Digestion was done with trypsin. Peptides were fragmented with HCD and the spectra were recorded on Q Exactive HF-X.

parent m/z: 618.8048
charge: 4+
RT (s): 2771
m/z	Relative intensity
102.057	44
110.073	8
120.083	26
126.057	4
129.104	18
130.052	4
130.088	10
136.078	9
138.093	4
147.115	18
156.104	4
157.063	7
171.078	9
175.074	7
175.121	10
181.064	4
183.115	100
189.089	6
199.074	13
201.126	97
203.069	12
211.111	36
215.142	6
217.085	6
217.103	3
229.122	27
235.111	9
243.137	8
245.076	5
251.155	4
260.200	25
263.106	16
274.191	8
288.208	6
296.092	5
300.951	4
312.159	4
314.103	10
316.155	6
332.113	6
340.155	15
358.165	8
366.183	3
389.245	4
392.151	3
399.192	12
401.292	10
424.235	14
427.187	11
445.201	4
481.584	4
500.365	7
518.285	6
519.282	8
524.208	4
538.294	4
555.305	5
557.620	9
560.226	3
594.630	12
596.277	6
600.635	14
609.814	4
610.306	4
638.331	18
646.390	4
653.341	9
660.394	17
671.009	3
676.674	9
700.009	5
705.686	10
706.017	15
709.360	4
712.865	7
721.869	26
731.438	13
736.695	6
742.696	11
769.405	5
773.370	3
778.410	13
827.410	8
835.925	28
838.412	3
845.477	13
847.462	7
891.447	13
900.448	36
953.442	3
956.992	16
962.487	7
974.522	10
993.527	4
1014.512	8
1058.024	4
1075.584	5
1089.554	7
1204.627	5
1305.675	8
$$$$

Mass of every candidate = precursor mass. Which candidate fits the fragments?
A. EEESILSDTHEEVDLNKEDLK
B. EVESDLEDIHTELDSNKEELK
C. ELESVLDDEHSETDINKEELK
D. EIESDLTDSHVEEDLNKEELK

Option: B; peptide: EVESDLEDIHTELDSNKEELK. Matched b and y ions: 3 for A, 29 for B, 10 for C and 5 for D.

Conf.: very high, 99%
Assignments: 201.126 is a2 | 102.057 is a1 | 900.448 is y15^2 | 211.111 is b2-H2O | 835.925 is y14^2 | 229.122 is b2 | 721.869 is y12^2 | 260.200 is y2 | 147.115 is y1 | 129.104 is y1-H2O | 638.331 is y16^3 | 956.992 is y16^2 | 706.017 is y18^3 M+1 | 340.155 is b3-H2O | 424.235 is y7^2 | 600.635 is y15^3 | 778.410 is y13^2 | 199.074 is ES-H2O internal | 891.447 is y15-H2O^2 | 203.069 is SD internal | 427.187 is b4-H2O | 314.103 is ESD-H2O internal | 705.686 is y18^3 | 130.088 is y1-NH3 | 653.341 is y11^2 | 557.620 is y14^3 | 676.674 is y17^3 | 1014.512 is y17^2 | 358.165 is b3 | 519.282 is y13^3 | 827.410 is y14-NH3^2 | 243.137 is LE internal | 110.073 is imm. H | 1305.675 is y11 | 962.487 is y8 | 712.865 is y12-H2O^2 | 175.074 is SD-CO internal | 847.462 is y7 | 332.113 is ESD internal | 189.089 is ES-CO internal | 518.285 is y4 | 316.155 is VES internal | 217.085 is ES internal | 215.142 is LE-CO internal | 769.405 is y13-H2O^2 | 1204.627 is y10 | 1075.584 is y9 | 538.294 is y9^2 | 389.245 is y3 | 251.155 is IH internal | 1058.024 is y18^2 | 481.584 is y12^3 | 445.201 is b4 | 646.390 is y5 | 366.183 is DIH internal | 560.226 is b5